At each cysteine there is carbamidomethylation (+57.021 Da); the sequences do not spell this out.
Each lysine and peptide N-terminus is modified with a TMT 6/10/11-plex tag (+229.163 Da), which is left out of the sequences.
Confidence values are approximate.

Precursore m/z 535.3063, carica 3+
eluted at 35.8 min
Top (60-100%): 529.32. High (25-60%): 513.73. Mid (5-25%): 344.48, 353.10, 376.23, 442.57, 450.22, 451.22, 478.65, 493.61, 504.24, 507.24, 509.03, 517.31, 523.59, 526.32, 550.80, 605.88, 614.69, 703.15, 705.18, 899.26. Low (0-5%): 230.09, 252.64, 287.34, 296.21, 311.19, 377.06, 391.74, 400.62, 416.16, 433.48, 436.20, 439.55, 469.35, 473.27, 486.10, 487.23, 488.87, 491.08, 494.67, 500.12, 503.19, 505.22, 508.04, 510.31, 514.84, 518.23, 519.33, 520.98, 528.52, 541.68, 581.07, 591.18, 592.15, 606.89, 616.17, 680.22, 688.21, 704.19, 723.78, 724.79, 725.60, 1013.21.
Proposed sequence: EGSLSPVNSQK
Estimated probability: 99%
Formula: C63[13C]8H120N16[15N]2O23 | Calculated monoisotopic mass: 1602.8983 Da | Bond coverage: 7 of 10 | Protein's organism: Mus musculus | Neutral mass: 1602.897 Da
Labelled peaks: {"376.23": "y1 +K", "504.24": "y2 +Q", "591.18": "y3 +S", "296.21": "y3^2", "705.18": "y4 +N", "353.10": "y4^2", "451.22": "y6^2 +PV", "616.17": "b4", "703.15": "b5 +S", "400.62": "b6^2 +P", "899.26": "b7 +V", "450.22": "b7^2", "507.24": "b8^2 +N", "550.80": "b9^2 +S", "391.74": "b6-H2O^2", "529.32": "precursor-H2O^3", "377.06": "y1+i", "505.22": "y2+i", "592.15": "y3+i", "704.19": "b5+i"}

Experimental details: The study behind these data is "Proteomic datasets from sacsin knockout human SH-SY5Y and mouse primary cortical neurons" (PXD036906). Biological source: Mus musculus. Protein digestion was performed with trypsin. Fragmentation = CID. Low-resolution MS/MS; allow 0.5 m/z on fragment masses.